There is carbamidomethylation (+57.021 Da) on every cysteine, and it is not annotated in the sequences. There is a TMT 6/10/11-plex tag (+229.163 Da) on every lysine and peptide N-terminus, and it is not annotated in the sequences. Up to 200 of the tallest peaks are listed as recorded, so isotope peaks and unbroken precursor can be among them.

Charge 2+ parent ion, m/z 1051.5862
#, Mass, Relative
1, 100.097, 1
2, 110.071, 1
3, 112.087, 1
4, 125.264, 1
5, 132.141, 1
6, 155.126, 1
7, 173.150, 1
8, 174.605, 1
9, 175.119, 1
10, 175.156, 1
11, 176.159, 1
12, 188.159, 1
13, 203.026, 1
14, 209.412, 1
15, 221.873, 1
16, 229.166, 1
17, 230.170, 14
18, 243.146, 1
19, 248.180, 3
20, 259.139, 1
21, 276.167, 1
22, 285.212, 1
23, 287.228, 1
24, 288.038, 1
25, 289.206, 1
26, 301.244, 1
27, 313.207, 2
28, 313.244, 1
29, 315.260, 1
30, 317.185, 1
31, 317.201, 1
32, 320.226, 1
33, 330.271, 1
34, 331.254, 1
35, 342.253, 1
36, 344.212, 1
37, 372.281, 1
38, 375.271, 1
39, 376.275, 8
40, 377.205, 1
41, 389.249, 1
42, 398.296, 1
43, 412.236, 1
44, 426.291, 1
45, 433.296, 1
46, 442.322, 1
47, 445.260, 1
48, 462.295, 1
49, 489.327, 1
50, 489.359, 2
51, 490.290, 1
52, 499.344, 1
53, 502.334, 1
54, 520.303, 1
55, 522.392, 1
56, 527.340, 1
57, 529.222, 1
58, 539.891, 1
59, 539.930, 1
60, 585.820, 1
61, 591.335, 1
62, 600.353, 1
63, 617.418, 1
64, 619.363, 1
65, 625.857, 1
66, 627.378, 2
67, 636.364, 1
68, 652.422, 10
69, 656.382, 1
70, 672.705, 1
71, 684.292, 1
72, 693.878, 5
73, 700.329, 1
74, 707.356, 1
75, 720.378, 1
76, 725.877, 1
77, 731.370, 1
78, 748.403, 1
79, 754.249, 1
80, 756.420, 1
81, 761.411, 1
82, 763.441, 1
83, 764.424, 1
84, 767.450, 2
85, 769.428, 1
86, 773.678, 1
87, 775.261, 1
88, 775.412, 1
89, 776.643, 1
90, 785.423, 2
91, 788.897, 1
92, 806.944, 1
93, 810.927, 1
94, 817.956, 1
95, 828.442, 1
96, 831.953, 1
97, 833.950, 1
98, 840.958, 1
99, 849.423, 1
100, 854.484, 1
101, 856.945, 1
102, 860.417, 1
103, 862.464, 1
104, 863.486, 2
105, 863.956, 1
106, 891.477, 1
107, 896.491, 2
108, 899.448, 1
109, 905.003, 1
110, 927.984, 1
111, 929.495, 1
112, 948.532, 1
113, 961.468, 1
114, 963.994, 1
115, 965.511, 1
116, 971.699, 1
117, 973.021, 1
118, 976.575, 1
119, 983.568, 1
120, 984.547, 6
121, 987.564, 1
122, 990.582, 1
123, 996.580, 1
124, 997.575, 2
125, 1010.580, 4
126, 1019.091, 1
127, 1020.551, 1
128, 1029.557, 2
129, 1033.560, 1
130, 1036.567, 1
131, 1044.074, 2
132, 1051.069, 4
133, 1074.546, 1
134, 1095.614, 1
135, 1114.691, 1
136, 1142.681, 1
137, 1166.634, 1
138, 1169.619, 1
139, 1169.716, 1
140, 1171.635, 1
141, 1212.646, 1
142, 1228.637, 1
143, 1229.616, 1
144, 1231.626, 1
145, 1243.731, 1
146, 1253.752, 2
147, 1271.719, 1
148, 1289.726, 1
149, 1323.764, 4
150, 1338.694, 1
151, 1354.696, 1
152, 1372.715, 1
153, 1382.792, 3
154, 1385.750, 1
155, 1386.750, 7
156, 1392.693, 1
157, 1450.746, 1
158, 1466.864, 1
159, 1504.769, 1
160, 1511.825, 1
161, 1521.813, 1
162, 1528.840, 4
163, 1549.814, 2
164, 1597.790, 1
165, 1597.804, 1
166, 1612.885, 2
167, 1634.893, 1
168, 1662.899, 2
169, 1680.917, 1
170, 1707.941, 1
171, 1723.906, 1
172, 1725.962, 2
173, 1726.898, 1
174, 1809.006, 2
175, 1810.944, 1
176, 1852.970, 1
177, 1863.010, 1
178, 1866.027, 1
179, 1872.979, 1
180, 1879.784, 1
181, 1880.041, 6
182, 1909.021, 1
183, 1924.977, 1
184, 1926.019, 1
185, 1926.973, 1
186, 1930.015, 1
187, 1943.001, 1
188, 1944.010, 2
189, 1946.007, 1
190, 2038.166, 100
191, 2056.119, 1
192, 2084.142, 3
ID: M[Oxidation]LTEEKEDYLK
Reliability: firm, 99%
PTMs: oxidation on M1
Theoretical neutral mass: 2101.1585 Da
Error: -0.3 ppm
Share of listed intensity explained: 27%
Bond coverage: 10 of 10
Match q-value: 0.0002
Stretches of unproven order: none
What each peak is: intact tag 230.170; y(1) 376.275; b(1) 377.205; b(2)-CH4SO 426.291; a(2) 462.295; y(2) 489.359; b(2) 490.290; b(3)-CH4SO 527.340; b(3) 591.335; y(6) 2+ 627.378; y(3) 652.422; b(4)-CH4SO 656.382; b(4) 720.378; b(8) 2+ 725.877; y(8) 2+ 756.420; y(4) 767.450; b(5)-CH4SO 785.423; y(9) 2+ 806.944; b(5) 849.423; y(10)-H2O 2+ 854.484; y(10) 2+ 863.486; b(10) 2+ 863.956; y(5) 896.491; b(6)-CH4SO 1142.681; y(6) 1253.752; b(7)-CH4SO 1271.719; y(7) 1382.792; b(8)-CH4SO 1386.750; b(8) 1450.746; y(8) 1511.825; b(9)-CH4SO 1549.814; y(9) 1612.885; b(10)-CH4SO 1662.899; y(10)-H2O 1707.941; y(10) 1725.962; b(10) 1726.898

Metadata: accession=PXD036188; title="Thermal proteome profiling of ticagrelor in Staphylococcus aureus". The material is from Staphylococcus aureus. Peptides were produced with trypsin as the protease. Data were collected on Q Exactive.